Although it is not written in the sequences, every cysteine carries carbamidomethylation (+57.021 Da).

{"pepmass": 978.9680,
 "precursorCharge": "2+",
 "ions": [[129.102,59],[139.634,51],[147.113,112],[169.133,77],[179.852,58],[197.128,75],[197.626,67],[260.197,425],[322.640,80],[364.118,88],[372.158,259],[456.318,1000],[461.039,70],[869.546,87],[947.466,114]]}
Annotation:
147.113: y1 +K
260.197: y2 +I
456.318: y4 +PV
869.546: y8
129.102: y1-H2O
372.158: b3-H2O
169.133: internal PV-CO
197.128: internal PV
364.118: internal M(ox)SE
Sequence: ELM(ox)SEM(ox)GYDGDKIPVIK
P(correct): 90%
Close rivals: none found
Modified residues: oxidation on M3 and oxidation on M6 | Formula: C84H137N19O30S2 | Precursor mass error: -0.3 ppm | Bonds covered: 4 of 16 | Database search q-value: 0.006 | Protein's organism: Trichoplusia ni | Neutral mass: 1955.921 Da | Residues the ladder does not order: E1-D9, G10-I13, P14-V15

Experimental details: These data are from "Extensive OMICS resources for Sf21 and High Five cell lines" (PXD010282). The study's record names Spodoptera frugiperda and Trichoplusia ni. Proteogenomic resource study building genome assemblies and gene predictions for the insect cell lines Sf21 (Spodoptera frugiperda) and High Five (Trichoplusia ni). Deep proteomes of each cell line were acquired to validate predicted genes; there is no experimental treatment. Protease used: trypsin. Fragment m/z values are singly charged equivalents where a charge could be assigned, and as recorded otherwise.